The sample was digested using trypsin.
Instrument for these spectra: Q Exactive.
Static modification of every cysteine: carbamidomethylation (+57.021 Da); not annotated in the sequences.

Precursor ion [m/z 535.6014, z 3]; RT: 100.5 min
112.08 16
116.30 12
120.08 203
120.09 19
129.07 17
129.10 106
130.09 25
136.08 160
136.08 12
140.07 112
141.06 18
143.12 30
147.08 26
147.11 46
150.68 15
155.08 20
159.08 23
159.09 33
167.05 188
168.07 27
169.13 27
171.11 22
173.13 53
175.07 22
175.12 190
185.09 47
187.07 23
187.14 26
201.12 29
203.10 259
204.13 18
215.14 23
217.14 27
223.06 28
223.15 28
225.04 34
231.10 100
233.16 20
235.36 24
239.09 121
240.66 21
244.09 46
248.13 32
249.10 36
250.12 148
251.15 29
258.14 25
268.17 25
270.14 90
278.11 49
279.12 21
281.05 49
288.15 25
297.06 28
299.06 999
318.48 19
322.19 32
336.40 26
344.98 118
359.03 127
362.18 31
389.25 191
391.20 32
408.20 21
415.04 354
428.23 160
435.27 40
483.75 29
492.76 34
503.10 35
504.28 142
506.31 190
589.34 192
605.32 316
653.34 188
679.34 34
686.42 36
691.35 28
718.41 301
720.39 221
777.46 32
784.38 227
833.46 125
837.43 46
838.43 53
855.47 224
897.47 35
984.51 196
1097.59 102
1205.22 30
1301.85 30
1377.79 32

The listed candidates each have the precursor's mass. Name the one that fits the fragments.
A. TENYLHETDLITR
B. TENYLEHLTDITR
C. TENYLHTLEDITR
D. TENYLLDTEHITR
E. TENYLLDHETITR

B, which is TENYLEHLTDITR. Counting the matched b and y ions gives 7 for A, 11 for B, 7 for C, 6 for D and 6 for E.

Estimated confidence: confident, 99%
Explained peaks:
* 605.32 = y5
* 718.41 = y6
* 203.10 = a2
* 855.47 = y7
* 984.51 = y8
* 389.25 = y3
* 175.12 = y1
* 428.23 = y7^2
* 136.08 = imm Y
* 504.28 = y4
* 1097.59 = y9
* 231.10 = b2
* 838.43 = y7-NH3
* 492.76 = y8^2
* 679.34 = y11-NH3^2
* 391.20 = int NYL
* 483.75 = y8-H2O^2